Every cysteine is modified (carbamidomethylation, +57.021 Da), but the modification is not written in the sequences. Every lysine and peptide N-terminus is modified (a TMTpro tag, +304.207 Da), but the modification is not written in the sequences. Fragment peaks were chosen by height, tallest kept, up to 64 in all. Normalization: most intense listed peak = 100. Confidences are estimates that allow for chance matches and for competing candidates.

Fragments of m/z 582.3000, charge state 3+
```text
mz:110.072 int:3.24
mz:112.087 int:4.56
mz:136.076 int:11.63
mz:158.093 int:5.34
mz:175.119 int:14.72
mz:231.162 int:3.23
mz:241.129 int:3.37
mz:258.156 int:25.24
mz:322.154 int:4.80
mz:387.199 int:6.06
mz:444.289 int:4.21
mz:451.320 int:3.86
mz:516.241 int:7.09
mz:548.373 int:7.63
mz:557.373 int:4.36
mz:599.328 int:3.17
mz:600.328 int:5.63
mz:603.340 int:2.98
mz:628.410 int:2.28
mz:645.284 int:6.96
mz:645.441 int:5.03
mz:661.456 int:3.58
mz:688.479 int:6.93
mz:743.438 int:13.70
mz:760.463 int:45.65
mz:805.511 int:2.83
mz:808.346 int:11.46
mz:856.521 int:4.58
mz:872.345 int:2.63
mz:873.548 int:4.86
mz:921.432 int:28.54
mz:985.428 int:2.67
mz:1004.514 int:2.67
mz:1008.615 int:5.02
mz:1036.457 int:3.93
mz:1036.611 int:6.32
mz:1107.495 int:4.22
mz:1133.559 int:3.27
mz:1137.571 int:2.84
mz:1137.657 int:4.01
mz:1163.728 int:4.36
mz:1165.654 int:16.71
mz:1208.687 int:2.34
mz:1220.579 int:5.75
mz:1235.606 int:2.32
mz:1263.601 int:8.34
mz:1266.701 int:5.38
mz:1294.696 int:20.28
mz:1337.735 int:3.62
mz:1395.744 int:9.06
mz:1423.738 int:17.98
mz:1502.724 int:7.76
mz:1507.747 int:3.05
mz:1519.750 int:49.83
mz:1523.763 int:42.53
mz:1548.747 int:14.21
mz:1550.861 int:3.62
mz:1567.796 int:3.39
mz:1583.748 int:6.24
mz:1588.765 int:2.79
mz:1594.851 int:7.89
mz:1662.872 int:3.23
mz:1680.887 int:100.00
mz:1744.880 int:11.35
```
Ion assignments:
- 760.463: b4
- 921.432: y7-CH4SO
- 258.156: y2-CH4SO
- 1294.696: b8
- 1423.738: b9
- 1165.654: b7
- 175.119: y1
- 743.438: b4-NH3
- 136.076: Imm-Y
- 808.346: y6-CH4SO
- 1744.880: prec
- 1395.744: a9
- 516.241: y4-CH4SO
- 645.284: y5-CH4SO
- 1036.611: b6
- 387.199: y3-CH4SO
- 1220.579: y10-CH4SO
- 1266.701: a8
- 158.093: y1-NH3
- 645.441: b3
- 1008.615: a6
- 873.548: b5
- 322.154: y2
- 856.521: b5-NH3
- 112.087: Imm-R-NH3
- 557.373: b2-NH3
- 1107.495: y9-CH4SO
- 1137.657: a7
- 1036.457: y8-CH4SO
- 231.162: b1^2
- 985.428: y7
- 872.345: y6
- 628.410: b3-NH3
Call: RLADIYEEEM[Oxidation]R (high)
Formula: C68[13C]7H122N18[15N]2O25S; Calculated monoisotopic mass: 1743.8786 Da; Intensity explained: 50%; Bonds covered: 9 of 10; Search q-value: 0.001; Observed mass: 1743.878 Da; Termini: one end was not made by the enzyme; Order taken from the database: L2-A3

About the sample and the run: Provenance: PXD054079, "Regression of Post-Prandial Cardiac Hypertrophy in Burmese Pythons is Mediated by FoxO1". Sample origin: Python bivittatus. The sample was digested using trypsin. Instrument: Q Exactive HF-X. These are deconvoluted peaks, so an ion of higher charge, the precursor included, can appear at its 1+ m/z.